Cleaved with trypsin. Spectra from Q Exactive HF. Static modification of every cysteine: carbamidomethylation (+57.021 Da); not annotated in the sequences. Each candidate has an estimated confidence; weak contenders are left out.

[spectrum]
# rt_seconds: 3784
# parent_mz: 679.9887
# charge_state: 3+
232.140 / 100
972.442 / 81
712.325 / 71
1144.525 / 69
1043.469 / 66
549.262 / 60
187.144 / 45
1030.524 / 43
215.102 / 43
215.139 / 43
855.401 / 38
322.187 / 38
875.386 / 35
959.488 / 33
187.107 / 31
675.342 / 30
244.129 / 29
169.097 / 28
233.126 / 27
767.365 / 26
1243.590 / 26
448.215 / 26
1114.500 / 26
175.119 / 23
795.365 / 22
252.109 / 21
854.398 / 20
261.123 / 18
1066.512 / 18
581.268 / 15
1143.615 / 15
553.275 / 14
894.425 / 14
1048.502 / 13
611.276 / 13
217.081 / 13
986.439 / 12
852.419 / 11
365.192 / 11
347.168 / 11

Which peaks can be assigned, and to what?
169.097 [internal-AP], 175.119 [y1], 187.107 [a2], 215.102 [b2], 217.081 [internal-SE], 232.140 [y2], 233.126 [internal-PY-CO], 252.109 [internal-GGH], 261.123 [internal-PY], 347.168 [y3], 365.192 [internal-LGGH], 448.215 [y4], 549.262 [y5], 712.325 [y6], 767.365 [a8], 795.365 [b8], 875.386 [y7], 894.425 [b9], 972.442 [y8], 1043.469 [y9], 1048.502 [b11-H2O], 1066.512 [b11], 1144.525 [y10], 1243.590 [y11]

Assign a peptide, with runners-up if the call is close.
VDSELGGHVTAPYYTTDGR
Reliability: near certain, 99%
Alternative assignments: none close

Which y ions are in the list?
y1, y2, y3, y4, y5, y6, y7, y8, y9, y10 and y11.